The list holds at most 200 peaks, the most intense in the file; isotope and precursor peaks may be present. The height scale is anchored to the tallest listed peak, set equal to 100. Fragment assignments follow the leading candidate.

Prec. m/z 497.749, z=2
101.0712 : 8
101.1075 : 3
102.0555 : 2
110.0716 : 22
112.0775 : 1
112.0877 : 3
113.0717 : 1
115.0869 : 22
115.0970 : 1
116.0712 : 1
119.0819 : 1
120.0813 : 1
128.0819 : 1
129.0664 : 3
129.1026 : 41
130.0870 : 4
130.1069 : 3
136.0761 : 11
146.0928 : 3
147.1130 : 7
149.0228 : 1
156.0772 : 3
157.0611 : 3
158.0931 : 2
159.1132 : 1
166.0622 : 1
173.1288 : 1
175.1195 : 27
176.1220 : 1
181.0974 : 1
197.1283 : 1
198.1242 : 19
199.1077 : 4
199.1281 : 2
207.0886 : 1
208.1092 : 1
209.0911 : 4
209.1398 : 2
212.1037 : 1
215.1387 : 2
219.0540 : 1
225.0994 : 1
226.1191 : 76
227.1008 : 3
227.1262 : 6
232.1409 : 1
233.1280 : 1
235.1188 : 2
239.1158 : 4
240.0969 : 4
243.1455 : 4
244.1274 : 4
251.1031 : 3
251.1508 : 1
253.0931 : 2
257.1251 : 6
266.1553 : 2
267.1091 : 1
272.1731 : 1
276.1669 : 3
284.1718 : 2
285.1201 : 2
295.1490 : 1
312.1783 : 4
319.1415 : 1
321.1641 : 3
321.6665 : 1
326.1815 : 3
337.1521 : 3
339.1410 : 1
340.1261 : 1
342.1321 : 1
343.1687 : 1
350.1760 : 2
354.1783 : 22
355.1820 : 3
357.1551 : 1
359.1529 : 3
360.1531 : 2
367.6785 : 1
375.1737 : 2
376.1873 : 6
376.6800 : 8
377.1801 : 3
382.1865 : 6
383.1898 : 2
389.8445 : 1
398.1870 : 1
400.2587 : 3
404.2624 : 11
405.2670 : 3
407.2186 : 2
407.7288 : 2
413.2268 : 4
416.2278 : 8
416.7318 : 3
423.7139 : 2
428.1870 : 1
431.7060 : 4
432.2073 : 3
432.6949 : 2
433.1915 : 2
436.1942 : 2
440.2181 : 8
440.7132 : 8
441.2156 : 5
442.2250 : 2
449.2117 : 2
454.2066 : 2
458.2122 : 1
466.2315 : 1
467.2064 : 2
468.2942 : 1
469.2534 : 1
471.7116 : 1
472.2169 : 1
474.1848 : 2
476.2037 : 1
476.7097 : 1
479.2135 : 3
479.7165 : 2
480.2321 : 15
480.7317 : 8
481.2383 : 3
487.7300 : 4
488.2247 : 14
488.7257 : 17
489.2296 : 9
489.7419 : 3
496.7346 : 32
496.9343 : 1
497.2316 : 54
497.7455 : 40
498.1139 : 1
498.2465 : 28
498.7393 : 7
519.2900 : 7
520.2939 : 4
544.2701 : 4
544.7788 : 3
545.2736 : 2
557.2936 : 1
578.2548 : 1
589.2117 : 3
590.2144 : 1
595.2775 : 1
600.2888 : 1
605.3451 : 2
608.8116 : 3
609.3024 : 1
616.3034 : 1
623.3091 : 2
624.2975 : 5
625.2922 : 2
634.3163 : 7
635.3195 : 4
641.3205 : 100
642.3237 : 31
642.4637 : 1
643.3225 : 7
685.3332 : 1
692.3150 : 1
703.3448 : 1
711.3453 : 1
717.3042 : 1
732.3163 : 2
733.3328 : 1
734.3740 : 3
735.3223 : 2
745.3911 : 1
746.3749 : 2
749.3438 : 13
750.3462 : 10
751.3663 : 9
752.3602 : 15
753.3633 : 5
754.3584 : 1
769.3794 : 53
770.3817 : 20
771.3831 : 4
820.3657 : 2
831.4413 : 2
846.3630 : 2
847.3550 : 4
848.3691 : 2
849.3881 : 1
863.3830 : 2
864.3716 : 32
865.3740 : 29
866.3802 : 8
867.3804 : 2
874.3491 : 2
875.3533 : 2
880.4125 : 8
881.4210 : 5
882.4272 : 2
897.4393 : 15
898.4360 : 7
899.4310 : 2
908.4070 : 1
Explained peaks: Imm-Q = 101.0712; Imm-H = 110.0716; Imm-R-17 = 112.0877; y1-17 = 158.0931; y1 = 175.1195; y1 M+1 = 176.1220; a2 = 198.1242; a2 M+1 = 199.1281; b2-18 = 208.1092; b2-17 = 209.0911; b2 = 226.1191; TH internal = 239.1158; QQ internal = 257.1251; y2-17 = 295.1490; y2 = 312.1783; y5(2+) = 321.1641; y5(2+) M+1 = 321.6665; a3 = 326.1815; b3-17 = 337.1521; b3 = 354.1783; b3 M+1 = 355.1820; y6-18(2+) = 376.1873; y6-17(2+) = 376.6800; y6-17(2+) M+1 = 377.1801; y3 = 413.2268; y7-18(2+) = 440.2181; y7-17(2+) = 440.7132; y7-17(2+) M+1 = 441.2156; PMTH internal = 467.2064; p(2+) = 497.7455; p(2+) M+1 = 498.2465; y4 = 544.2701; y4 M+1 = 545.2736; y5-18 = 623.3091; y5-17 = 624.2975; y5 = 641.3205; y5 M+1 = 642.3237; y5 M+2 = 643.3225; y6-18 = 751.3663; y6-17 = 752.3602; y6-17 M+1 = 753.3633; y6 = 769.3794; y6 M+1 = 770.3817; y6 M+2 = 771.3831; y7-17 = 880.4125; y7-17 M+1 = 881.4210; y7-17 M+2 = 882.4272; y7 = 897.4393; y7 M+1 = 898.4360
ID: PQQPMTHR (99%)
Modifications: none
Molecular formula: C41H67N15O12S
Calculated monoisotopic mass: 993.4814 Da
Bonds covered: 7 of 7
Species: Homo sapiens
Residues the ladder does not order: none

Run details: Species: Homo sapiens. Conditions of this sample: strain: HEK293; material: cells; genotype: BAG3-FLAG + CaMKIIβ(D-S)-Myc overexpression; extract: anti-FLAG immunoprecipitate, BAG3 gel band, trypsin digest. Proteins were digested with trypsin. Instrument: Q Exactive (fragmentation by HCD).